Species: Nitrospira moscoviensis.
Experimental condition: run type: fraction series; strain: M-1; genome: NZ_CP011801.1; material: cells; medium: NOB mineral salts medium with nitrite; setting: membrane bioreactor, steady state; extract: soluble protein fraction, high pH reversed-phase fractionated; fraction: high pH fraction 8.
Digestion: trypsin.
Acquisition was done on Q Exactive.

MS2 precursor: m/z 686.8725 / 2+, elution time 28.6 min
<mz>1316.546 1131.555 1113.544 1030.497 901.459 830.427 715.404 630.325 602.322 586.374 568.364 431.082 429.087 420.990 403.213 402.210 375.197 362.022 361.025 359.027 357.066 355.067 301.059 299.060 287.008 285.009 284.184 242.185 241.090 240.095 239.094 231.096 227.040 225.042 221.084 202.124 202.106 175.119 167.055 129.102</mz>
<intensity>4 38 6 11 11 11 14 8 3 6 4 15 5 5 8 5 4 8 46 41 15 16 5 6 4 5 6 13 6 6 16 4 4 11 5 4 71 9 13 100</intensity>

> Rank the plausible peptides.
IKTEADIQVAER (99%)

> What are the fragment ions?
- y1+, 175.119
- b2+, 242.185
- y3+, 375.197
- y5+, 602.322
- y11++, 630.325
- y6+, 715.404
- y7+, 830.427
- y8+, 901.459
- y9+, 1030.497
- y10-H2O+, 1113.544
- y10+, 1131.555

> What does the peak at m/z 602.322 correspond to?
It is y5+ at m/z 602.322: the last 5 residues (QVAER), charge 1+.

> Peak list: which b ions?
b2.

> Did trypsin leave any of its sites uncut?
The peptide has 1, after K2.

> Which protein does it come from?
Periplasmic heavy metal sensor (NITMOv2_3763, A0A0K2GH25), residues 94 to 105.